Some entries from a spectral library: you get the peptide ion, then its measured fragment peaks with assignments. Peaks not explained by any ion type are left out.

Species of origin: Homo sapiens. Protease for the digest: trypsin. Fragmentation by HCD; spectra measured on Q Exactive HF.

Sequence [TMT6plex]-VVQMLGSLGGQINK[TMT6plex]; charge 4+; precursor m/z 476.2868
moz=115.050 | abundance=8 | id=int(GG)
moz=143.118 | abundance=2 | id=int(LG-CO)
moz=145.061 | abundance=3 | id=int(GS)
moz=171.113 | abundance=7 | id=int(LG)
moz=173.128 | abundance=8 | id=int(SL-CO)
moz=186.087 | abundance=5 | id=int(GQ)
moz=201.123 | abundance=3 | id=int(SL)
moz=228.134 | abundance=3 | id=int(VQ)
moz=230.170 | abundance=48 | id=cleaved tag
moz=240.134 | abundance=12 | id=int(LGS-H2O)
moz=243.109 | abundance=11 | id=int(GGQ)
moz=258.145 | abundance=5 | id=int(LGS)
moz=301.243 | abundance=12 | id=a1
moz=315.166 | abundance=3 | id=int(GSLG)
moz=329.238 | abundance=35 | id=b1
moz=356.193 | abundance=3 | id=int(QIN)
moz=376.275 | abundance=31 | id=y1
moz=400.312 | abundance=4 | id=a2
moz=428.307 | abundance=42 | id=b2
moz=472.308 | abundance=2 | id=y2-H2O
moz=473.292 | abundance=13 | id=y2-NH3
moz=490.318 | abundance=79 | id=y2
moz=528.370 | abundance=8 | id=a3
moz=556.366 | abundance=100 | id=b3
moz=603.403 | abundance=24 | id=y3
moz=659.411 | abundance=9 | id=a4
moz=687.406 | abundance=53 | id=b4
moz=714.434 | abundance=3 | id=y4-NH3
moz=788.482 | abundance=5 | id=y5
moz=800.490 | abundance=7 | id=b5
moz=828.475 | abundance=3 | id=y6-NH3
moz=845.504 | abundance=9 | id=y6
moz=857.510 | abundance=6 | id=b6
moz=926.533 | abundance=8 | id=b7-H2O
moz=944.544 | abundance=7 | id=b7
Match confidence: high

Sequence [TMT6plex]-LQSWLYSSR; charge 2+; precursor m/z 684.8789
moz=112.087 | abundance=8 | id=imm R-NH3
moz=136.076 | abundance=38 | id=imm Y
moz=158.093 | abundance=22 | id=y1-NH3
moz=159.092 | abundance=32 | id=imm W
moz=175.071 | abundance=4 | id=int(SS)
moz=175.119 | abundance=33 | id=y1
moz=198.087 | abundance=4 | id=int(QS-H2O)
moz=216.098 | abundance=4 | id=int(QS)
moz=230.170 | abundance=100 | id=cleaved tag
moz=245.125 | abundance=14 | id=y2-NH3
moz=262.151 | abundance=7 | id=y2
moz=272.176 | abundance=5 | id=int(WL-CO)
moz=274.119 | abundance=13 | id=int(SW)
moz=300.171 | abundance=4 | id=int(WL)
moz=315.259 | abundance=25 | id=a1
moz=332.156 | abundance=11 | id=y3-NH3
moz=343.254 | abundance=28 | id=b1
moz=349.183 | abundance=6 | id=y3
moz=384.166 | abundance=5 | id=int(QSW-H2O)
moz=387.203 | abundance=6 | id=int(SWL)
moz=402.177 | abundance=8 | id=int(QSW)
moz=443.318 | abundance=5 | id=a2
moz=471.313 | abundance=28 | id=b2
moz=495.219 | abundance=6 | id=y4-NH3
moz=512.246 | abundance=9 | id=y4
moz=530.351 | abundance=10 | id=a3
moz=540.335 | abundance=8 | id=b3-H2O
moz=558.346 | abundance=38 | id=b3
moz=625.331 | abundance=8 | id=y5
moz=716.430 | abundance=25 | id=a4
moz=726.414 | abundance=11 | id=b4-H2O
moz=744.425 | abundance=44 | id=b4
moz=811.410 | abundance=10 | id=y6
moz=829.514 | abundance=6 | id=a5
moz=857.509 | abundance=33 | id=b5
moz=898.442 | abundance=14 | id=y7
moz=1008.492 | abundance=5 | id=y8-H2O
moz=1009.473 | abundance=5 | id=y8-NH3
moz=1020.570 | abundance=6 | id=b6
moz=1026.501 | abundance=21 | id=y8
Match confidence: high

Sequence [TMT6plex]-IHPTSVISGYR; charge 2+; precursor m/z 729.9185
moz=110.072 | abundance=31 | id=imm H
moz=136.076 | abundance=11 | id=imm Y
moz=158.092 | abundance=8 | id=y1-NH3
moz=171.113 | abundance=3 | id=int(PT-CO)
moz=175.119 | abundance=16 | id=y1
moz=199.108 | abundance=4 | id=int(PT)
moz=230.170 | abundance=100 | id=cleaved tag
moz=235.119 | abundance=23 | id=int(HP)
moz=268.129 | abundance=9 | id=int(PTS-H2O)
moz=286.140 | abundance=5 | id=int(PTS)
moz=315.259 | abundance=43 | id=a1
moz=321.156 | abundance=4 | id=y2-NH3
moz=343.254 | abundance=52 | id=b1
moz=357.213 | abundance=6 | id=int(VISG)
moz=374.221 | abundance=7 | id=b5-H2O 2+
moz=378.178 | abundance=4 | id=y3-NH3
moz=383.227 | abundance=5 | id=b5 2+
moz=385.208 | abundance=10 | id=int(PTSV)
moz=395.204 | abundance=4 | id=y3
moz=423.755 | abundance=5 | id=b6-H2O 2+
moz=452.318 | abundance=15 | id=a2
moz=465.210 | abundance=6 | id=y4-NH3
moz=480.313 | abundance=28 | id=b2
moz=482.236 | abundance=6 | id=y4
moz=498.292 | abundance=3 | id=int(PTSVI)
moz=595.320 | abundance=5 | id=y5
moz=694.388 | abundance=4 | id=y6
moz=747.435 | abundance=3 | id=b5-H2O
moz=765.446 | abundance=4 | id=b5
moz=781.420 | abundance=9 | id=y7
moz=836.520 | abundance=3 | id=a6
moz=864.457 | abundance=5 | id=y8-H2O
moz=864.514 | abundance=3 | id=b6
moz=882.468 | abundance=10 | id=y8
moz=961.510 | abundance=7 | id=y9-H2O
moz=962.496 | abundance=4 | id=y9-NH3
moz=979.521 | abundance=66 | id=y9
moz=1098.568 | abundance=3 | id=y10-H2O
moz=1116.580 | abundance=23 | id=y10
Match confidence: high

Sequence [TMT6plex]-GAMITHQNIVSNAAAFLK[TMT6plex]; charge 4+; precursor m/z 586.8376
moz=110.072 | abundance=29 | id=imm H
moz=120.081 | abundance=88 | id=imm F
moz=191.118 | abundance=9 | id=int(AF-CO)
moz=202.082 | abundance=5 | id=int(SN)
moz=219.113 | abundance=4 | id=int(AF)
moz=230.170 | abundance=28 | id=cleaved tag
moz=243.109 | abundance=5 | id=int(QN)
moz=266.125 | abundance=3 | id=int(HQ)
moz=273.119 | abundance=3 | id=int(SNA)
moz=356.193 | abundance=3 | id=int(QNI)
moz=358.229 | abundance=5 | id=b2
moz=359.249 | abundance=3 | id=y1-NH3
moz=376.276 | abundance=97 | id=y1
moz=411.728 | abundance=4 | id=b6-H2O 2+
moz=420.734 | abundance=11 | id=b6 2+
moz=484.763 | abundance=42 | id=b7 2+
moz=489.270 | abundance=16 | id=b3
moz=489.360 | abundance=70 | id=y2
moz=532.779 | abundance=4 | id=b8-H2O 2+
moz=533.270 | abundance=7 | id=b8-NH3 2+
moz=541.785 | abundance=100 | id=b8 2+
moz=574.359 | abundance=4 | id=a4
moz=589.321 | abundance=3 | id=b9-H2O 2+
moz=589.815 | abundance=4 | id=b9-NH3 2+
moz=598.327 | abundance=57 | id=b9 2+
moz=602.354 | abundance=17 | id=b4
moz=636.429 | abundance=34 | id=y3
moz=647.861 | abundance=17 | id=b10 2+
moz=682.372 | abundance=17 | id=b11-H2O 2+
moz=685.391 | abundance=8 | id=b5-H2O
moz=691.377 | abundance=4 | id=b11 2+
moz=703.401 | abundance=29 | id=b5
moz=707.465 | abundance=21 | id=y4
moz=739.392 | abundance=6 | id=b12-H2O 2+
moz=739.893 | abundance=7 | id=b12-H2O 2+ 13C
moz=748.398 | abundance=11 | id=b12 2+
moz=778.503 | abundance=3 | id=y5
moz=783.917 | abundance=10 | id=b13 2+
moz=812.465 | abundance=5 | id=y13-H2O 2+
moz=822.448 | abundance=3 | id=b6-H2O
moz=840.460 | abundance=16 | id=b6
moz=968.519 | abundance=4 | id=b7
moz=1082.562 | abundance=3 | id=b8
Match confidence: high

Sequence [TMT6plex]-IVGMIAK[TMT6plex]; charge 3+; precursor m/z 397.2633
moz=157.133 | abundance=2 | id=int(IA-CO)
moz=185.128 | abundance=2 | id=int(IA)
moz=230.170 | abundance=53 | id=cleaved tag
moz=315.259 | abundance=21 | id=a1
moz=343.254 | abundance=37 | id=b1
moz=359.249 | abundance=1 | id=y1-NH3
moz=376.276 | abundance=49 | id=y1
moz=414.328 | abundance=2 | id=a2
moz=442.323 | abundance=22 | id=b2
moz=447.313 | abundance=73 | id=y2
moz=471.350 | abundance=3 | id=a3
moz=499.344 | abundance=100 | id=b3
moz=560.397 | abundance=7 | id=y3
moz=602.390 | abundance=21 | id=a4
moz=630.385 | abundance=27 | id=b4
Match confidence: high